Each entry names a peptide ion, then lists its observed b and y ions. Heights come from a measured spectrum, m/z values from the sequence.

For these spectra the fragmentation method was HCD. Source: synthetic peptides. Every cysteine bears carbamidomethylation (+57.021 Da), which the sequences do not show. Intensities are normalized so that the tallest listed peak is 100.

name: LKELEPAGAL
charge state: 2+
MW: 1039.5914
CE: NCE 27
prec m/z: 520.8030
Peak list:
132.102|66 y1
203.139|25 y2
242.186|11 b2
260.160|8 y3
331.198|4 y4
355.708|4 b6^2
371.229|9 b3
391.226|3 b7^2
419.737|14 b8^2
428.250|95 y5
455.256|17 b9^2
484.313|14 b4
557.293|11 y6
613.356|50 b5
670.377|2 y7
710.408|3 b6
781.445|26 b7
799.420|2 y8
838.467|62 b8
909.504|100 b9
927.515|8 y9
END

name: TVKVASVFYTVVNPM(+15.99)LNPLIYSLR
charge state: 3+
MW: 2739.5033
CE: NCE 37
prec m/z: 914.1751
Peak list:
175.119|26 y1
201.123|23 b2
329.218|7 b3
375.235|11 y3
416.750|4 b8^2
428.287|17 b4
499.324|13 b5
538.298|38 y4
548.805|7 b10^2
586.356|8 b6
651.382|15 y5
666.871|11 y11^2
685.424|26 b7
764.466|10 y6
832.493|27 b8
861.519|100 y7
873.485|6 y15^2
975.562|45 y8
995.556|10 b9
1088.646|40 y9
1096.604|7 b10
1332.734|15 y11
1446.777|6 y12
END

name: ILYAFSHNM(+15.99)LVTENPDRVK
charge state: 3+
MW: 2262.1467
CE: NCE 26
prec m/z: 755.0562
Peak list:
147.113|8 y1
227.175|50 b2
364.706|3 y6^2
390.239|18 b3
402.282|7 y3
461.276|8 b4
479.751|10 y8^2
529.285|11 y9^2
547.260|18 b9^2
603.802|7 b10^2
614.362|21 y5
653.337|7 b11^2
703.860|2 b12^2
728.405|14 y6
784.896|13 y13^2
828.412|26 y14^2
857.448|9 y7
901.946|34 y15^2
937.465|39 y16^2
958.495|31 y8
1009.494|3 b17^2
1018.997|100 y17^2
1057.564|8 y9
1059.028|7 b18^2
1075.539|29 y18^2
1093.514|4 b9
1305.666|4 b11
END